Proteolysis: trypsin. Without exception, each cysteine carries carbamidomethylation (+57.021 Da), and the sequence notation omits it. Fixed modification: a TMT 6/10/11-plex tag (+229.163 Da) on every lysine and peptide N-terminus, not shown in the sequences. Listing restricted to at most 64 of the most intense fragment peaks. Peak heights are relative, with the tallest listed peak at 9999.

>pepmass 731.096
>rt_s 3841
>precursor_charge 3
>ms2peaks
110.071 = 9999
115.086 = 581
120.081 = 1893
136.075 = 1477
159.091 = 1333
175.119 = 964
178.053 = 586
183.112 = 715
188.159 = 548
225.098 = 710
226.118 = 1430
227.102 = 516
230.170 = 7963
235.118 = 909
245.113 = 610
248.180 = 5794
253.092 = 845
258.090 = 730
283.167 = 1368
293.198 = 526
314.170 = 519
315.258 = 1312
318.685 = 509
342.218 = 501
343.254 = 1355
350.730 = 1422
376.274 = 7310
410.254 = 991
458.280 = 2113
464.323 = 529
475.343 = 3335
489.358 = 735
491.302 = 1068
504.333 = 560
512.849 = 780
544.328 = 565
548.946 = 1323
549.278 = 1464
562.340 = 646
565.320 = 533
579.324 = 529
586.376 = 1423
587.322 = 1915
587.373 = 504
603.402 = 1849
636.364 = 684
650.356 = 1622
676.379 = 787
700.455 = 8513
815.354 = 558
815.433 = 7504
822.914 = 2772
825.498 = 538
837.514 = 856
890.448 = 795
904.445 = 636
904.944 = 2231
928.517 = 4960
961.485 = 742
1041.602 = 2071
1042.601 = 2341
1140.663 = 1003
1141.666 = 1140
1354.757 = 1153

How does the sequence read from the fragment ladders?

The precursor is at m/z 731.096, its charge is 3+, and its neutral mass is 2190.266 Da.

From the C-terminus, the y series, with water plus one proton (19.018) as its origin:
y1 376.274: +357.256 = K(+229.16)
y2 475.343: +99.069 = V
y3 603.402: +128.059 = Q
y4 700.455: +97.053 = P
y5 837.514: +137.059 = H
Remaining mass between the last y ion and MH+: 1353.76 = a gap, left open

In the b series, reading runs from the N-terminus and begins at a proton (1.007):
b1 343.254: +342.247 = L/I with the terminal +229.16
b2 458.280: +115.026 = D
b3 587.322: +129.042 = E
b5 815.433: +228.111 = tentatively D + L/I, or E + V, or M + P, order unknown
b6 928.517: +113.084 = L/I
b7 1041.602: +113.085 = L/I
b8 1140.663: +99.061 = V
b10 1354.757: +214.094 = tentatively D + V, order unknown

These singly charged ions give only part of the sequence: LDE{228.111}LLV{214.094}HPQVK. Any L could be I.

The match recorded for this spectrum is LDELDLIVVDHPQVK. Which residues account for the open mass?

Gap 228.111 -> LD (228.111)
Gap 214.094 -> VD (214.095)
The peptide's calculated mass is 2190.267 Da.

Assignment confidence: 99%
Fragment assignments:
376.274 → y1 +K
475.343 → y2 +V
603.402 → y3 +Q
700.455 → y4 +P
350.730 → y4^2
837.514 → y5 +H
343.254 → b1 +L
458.280 → b2 +D
587.322 → b3 +E
815.433 → b5 +LD
928.517 → b6 +L
1041.602 → b7 +I
1140.663 → b8 +V
1354.757 → b10 +VD
586.376 → y3-NH3
342.218 → y4-NH3^2
315.258 → a1
225.098 → int. DH-CO
226.118 → int. PQ
235.118 → int. HP
253.092 → int. DH
314.170 → int. VVD
110.071 → immonium H
230.170 → cleaved tag
1042.601 → b7 isotope
1141.666 → b8 isotope